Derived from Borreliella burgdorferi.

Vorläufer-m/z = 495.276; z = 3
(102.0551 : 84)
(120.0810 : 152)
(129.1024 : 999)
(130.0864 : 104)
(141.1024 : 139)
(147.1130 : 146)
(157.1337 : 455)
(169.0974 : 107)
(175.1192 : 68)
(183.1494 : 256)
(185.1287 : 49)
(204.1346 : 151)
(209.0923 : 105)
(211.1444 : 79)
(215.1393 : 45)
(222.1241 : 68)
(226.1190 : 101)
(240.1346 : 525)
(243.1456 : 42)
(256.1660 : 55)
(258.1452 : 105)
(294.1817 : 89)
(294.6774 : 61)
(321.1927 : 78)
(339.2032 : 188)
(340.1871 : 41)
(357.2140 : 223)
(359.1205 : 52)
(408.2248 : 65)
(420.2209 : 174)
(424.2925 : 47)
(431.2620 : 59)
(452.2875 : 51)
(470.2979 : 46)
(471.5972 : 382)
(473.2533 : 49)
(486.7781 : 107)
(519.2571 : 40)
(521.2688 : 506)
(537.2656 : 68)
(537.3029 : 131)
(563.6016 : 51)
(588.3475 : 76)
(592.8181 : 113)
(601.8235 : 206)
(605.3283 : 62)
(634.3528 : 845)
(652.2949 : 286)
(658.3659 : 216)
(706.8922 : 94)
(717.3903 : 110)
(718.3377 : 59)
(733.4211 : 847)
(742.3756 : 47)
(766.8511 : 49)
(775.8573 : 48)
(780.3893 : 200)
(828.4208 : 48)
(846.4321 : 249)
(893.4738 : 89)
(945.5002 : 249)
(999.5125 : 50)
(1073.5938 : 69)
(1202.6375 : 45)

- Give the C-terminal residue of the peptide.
  It is lysine (K).

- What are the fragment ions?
  147.1130 [y1 +K] | 204.1346 [y2 +G] | 588.3475 [y5 +IRN(deam)] | 294.6774 [y5^2+] | 717.3903 [y6 +E] | 846.4321 [y7 +E] | 945.5002 [y8 +V] | 473.2533 [y8^2+] | 1073.5938 [y9 +K] | 537.3029 [y9^2+] | 1202.6375 [y10 +E] | 601.8235 [y10^2+] | 658.3659 [y11^2+ +I] | 706.8922 [y12^2+ +P] | 471.5972 [y12^3+] | 169.0974 [b2 +AP] | 129.1024 [y1-H2O] | 130.0864 [y1-NH3] | 828.4208 [y7-H2O] | 592.8181 [y10-H2O^2+] | 141.1024 [a2] | 339.2032 [int. EKV-H2O] | 340.1871 [int. PIE] | 357.2140 [int. EKV] | 470.2979 [int. IEKV] | 102.0551 [imm E]

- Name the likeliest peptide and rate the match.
  APIEKVEEIRN(deam)GK
Match confidence: firm
Next best: nothing close